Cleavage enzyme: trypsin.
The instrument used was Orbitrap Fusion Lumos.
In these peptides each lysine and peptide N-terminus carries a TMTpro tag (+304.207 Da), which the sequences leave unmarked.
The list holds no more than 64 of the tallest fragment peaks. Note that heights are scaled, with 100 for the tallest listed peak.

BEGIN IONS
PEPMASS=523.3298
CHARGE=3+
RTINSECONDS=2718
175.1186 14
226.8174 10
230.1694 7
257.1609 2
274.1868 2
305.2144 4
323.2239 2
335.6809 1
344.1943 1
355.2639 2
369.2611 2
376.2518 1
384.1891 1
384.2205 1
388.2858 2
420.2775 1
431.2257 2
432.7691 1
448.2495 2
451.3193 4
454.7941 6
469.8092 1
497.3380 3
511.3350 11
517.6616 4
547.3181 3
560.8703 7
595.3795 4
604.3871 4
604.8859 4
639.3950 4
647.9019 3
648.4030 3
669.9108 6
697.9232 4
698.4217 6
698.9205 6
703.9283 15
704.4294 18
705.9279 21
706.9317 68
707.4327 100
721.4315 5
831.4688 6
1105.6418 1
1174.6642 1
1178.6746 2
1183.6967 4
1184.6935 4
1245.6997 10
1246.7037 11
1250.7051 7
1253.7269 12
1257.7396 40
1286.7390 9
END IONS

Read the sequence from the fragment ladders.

Given a precursor m/z of 523.3298 and a charge of 3+, the neutral mass equals 1566.968 Da.

y-ion series, C-terminus onward, starting at 19.018 (water plus a proton):
y1 175.1186: +156.1008 = R
y2 274.1868: +99.0682 = V
y4 448.2495: +174.0627 = a gap consistent with A + C, or S + S
y5 547.3181: +99.0686 = V
y? 831.4688: +284.1507 = a gap consistent with Q + R
Last y -> MH+ (whole peptide): 736.51 = K(+304.21) with the terminal +304.21

Putting the steps together: K(284.1507 Da)V(174.0627 Da)VR. This is not a full sequence.

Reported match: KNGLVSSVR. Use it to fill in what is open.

284.1507: NGL, 284.148 by calculation
174.0627: SS, 174.064 by calculation
Its calculated mass is 1566.970 Da, and the precursor gives 1566.968.

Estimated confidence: 0.99
Ions assigned: {"175.1186": "y1", "257.1609": "y2-NH3", "274.1868": "y2", "305.2144": "tag ion", "344.1943": "y3-NH3", "369.2611": "b1^2+", "431.2257": "y4-NH3", "448.2495": "y4", "454.7941": "b3^2+", "511.3350": "b4^2+", "547.3181": "y5", "560.8703": "b5^2+", "595.3795": "b6-H2O^2+", "604.3871": "b6^2+", "604.8859": "b6^2+ iso1", "647.9019": "b7^2+", "648.4030": "b7^2+ iso1", "831.4688": "y8"}